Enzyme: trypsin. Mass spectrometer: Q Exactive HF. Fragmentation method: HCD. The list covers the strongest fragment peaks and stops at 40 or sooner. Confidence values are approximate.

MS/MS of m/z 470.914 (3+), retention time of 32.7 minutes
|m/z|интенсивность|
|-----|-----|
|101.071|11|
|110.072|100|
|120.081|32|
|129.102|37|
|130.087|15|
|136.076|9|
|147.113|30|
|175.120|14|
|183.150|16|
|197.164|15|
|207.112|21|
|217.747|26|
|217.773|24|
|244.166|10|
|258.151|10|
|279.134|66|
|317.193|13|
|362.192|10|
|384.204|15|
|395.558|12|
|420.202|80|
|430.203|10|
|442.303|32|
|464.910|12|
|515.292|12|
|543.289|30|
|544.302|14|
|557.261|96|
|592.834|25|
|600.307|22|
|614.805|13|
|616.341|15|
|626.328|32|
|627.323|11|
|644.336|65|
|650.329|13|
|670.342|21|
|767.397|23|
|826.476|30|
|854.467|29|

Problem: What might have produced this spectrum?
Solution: TRDGLTPLHCAAR
Confidence in the match: very strong

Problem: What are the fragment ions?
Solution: 175.120 -> y1+; 317.193 -> y3+; 420.202 -> y4+; 557.261 -> y5+; 279.134 -> y5++; 670.342 -> y6+; 767.397 -> y7+; 384.204 -> y7++; 430.203 -> b4+; 543.289 -> b5+; 644.336 -> b6+; 854.467 -> b8+; 626.328 -> b6-H2O+; 362.192 -> b7-H2O++; 515.292 -> a5+; 616.341 -> a6+; 826.476 -> a8+; 464.910 -> p-H2O+++; 110.072 -> imm H

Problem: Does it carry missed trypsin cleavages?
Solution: The peptide has 1, after R2.